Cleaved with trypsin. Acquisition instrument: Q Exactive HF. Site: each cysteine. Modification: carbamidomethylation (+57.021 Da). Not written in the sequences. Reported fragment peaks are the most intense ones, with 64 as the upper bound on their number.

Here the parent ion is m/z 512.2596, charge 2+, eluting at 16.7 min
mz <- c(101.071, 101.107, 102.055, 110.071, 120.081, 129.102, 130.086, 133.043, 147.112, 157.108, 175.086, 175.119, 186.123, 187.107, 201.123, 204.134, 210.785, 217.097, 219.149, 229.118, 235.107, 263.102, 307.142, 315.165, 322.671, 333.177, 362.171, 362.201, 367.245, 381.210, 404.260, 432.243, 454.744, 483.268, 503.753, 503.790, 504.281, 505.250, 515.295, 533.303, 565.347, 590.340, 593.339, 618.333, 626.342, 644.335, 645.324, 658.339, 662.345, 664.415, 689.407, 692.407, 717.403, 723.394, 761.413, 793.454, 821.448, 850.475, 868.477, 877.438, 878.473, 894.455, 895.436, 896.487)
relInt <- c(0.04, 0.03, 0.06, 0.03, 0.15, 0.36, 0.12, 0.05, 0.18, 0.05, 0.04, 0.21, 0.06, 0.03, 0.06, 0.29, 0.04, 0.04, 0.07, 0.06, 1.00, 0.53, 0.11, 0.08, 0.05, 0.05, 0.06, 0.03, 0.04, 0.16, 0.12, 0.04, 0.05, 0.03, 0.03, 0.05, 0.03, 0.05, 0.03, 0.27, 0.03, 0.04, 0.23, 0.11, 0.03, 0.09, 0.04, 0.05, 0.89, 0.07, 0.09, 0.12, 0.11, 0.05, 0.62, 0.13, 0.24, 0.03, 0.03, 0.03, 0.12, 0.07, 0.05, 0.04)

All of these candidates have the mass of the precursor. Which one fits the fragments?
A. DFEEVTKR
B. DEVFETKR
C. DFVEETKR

DFVEETKR, option C. Count of matched b and y ions: 6 for A, 4 for B and 9 for C.

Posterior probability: 99%
Ion assignments:
101.107 imm K
102.055 imm E
120.081 imm F
157.108 y1-H2O
175.119 y1
201.123 int. VE-CO
229.118 int. VE
235.107 a2
263.102 b2
322.671 y5-H2O(2+)
362.171 b3
381.210 y6(2+)
404.260 y3
454.744 y7(2+)
515.295 y4-H2O
533.303 y4
644.335 y5-H2O
645.324 y5-NH3
662.345 y5
761.413 y6
Probable second peptide in the scan: RPLPEVEGK/2 at m/z 512.79, with y1 147.112, y2 204.134, y3 333.177, b3 367.245, y4 432.243, b5 593.339, y6 658.339, b6 692.407, b7 821.448, y8 868.477, b8 878.473